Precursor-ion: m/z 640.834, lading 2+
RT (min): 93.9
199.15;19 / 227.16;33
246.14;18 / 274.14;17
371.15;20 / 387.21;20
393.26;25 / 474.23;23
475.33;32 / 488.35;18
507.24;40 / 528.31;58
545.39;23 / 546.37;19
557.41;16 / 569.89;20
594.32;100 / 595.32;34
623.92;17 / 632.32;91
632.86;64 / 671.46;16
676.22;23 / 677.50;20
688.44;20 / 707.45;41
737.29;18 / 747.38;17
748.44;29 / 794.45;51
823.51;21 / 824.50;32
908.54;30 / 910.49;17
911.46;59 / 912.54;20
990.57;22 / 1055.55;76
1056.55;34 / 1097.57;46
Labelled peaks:
545.39 → y5
474.23 → y4
676.22 → y6
823.51 → y7
387.21 → y3
371.15 → b4
274.14 → y2
910.49 → y8
Proposed sequence: LAGESFMASIVR
Confidence: 99%
Close rivals: none found
Chemical formula: C56H93N15O17S
Theoretical neutral mass: 1279.6595 Da
Backbone bonds with an ion: 7 of 11
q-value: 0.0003
Protein match: Methyltransferase (AB1Y20_017901, A0AB34JLY3)
Location: 84-95
Precursor neutral mass: 1279.653 Da

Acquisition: The biological source of the sample is Prymnesium parvum. Enzyme used for proteolysis: trypsin. The spectra come from Orbitrap Fusion, and fragmentation was by CID. Low-resolution MS/MS; allow 0.5 m/z on fragment masses.